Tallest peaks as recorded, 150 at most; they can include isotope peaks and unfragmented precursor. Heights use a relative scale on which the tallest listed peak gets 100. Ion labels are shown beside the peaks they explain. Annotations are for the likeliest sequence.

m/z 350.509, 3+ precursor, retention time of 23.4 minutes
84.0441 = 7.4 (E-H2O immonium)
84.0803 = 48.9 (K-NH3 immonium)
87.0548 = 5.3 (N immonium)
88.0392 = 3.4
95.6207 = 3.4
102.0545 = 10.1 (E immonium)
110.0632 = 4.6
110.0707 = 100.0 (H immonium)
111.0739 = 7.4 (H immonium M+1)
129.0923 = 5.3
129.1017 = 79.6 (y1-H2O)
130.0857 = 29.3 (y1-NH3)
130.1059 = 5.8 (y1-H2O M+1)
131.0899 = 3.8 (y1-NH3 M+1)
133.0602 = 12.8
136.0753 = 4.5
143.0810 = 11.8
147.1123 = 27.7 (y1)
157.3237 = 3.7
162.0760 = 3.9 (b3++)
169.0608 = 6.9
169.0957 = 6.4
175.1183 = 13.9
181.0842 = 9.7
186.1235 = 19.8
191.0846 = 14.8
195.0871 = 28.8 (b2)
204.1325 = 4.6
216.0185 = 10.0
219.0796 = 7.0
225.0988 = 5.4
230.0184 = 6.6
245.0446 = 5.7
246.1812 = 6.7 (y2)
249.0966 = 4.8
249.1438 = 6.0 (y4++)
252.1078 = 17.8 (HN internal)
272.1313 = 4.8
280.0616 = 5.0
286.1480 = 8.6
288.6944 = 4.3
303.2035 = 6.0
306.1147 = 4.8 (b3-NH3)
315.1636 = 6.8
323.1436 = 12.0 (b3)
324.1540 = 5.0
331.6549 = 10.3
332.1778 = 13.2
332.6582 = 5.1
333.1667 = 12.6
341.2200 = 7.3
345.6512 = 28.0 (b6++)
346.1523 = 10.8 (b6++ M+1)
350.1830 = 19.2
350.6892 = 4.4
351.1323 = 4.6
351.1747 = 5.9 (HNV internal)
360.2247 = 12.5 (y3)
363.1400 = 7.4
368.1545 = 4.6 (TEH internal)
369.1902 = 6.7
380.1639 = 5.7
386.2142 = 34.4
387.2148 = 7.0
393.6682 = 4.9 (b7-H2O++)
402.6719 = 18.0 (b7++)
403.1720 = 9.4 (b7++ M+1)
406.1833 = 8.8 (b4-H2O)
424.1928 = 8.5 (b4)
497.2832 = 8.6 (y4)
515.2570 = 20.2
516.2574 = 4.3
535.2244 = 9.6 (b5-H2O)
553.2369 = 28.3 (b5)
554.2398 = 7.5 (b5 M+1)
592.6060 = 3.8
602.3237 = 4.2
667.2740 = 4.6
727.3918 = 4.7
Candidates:
#1 HGQTEHNVK | 99%
PTMs: none | Formula: C43H68N16O15 | Calculated mass: 1048.5050 Da | Intensity explained: 60% | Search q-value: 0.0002 | Precursor neutral mass: 1048.505 Da | Order not fixed by the main ion series: H1-G2

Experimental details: Conditions of this sample: organism: Saccharomyces cerevisiae. Digest: trypsin. The experiment used HCD for fragmentation.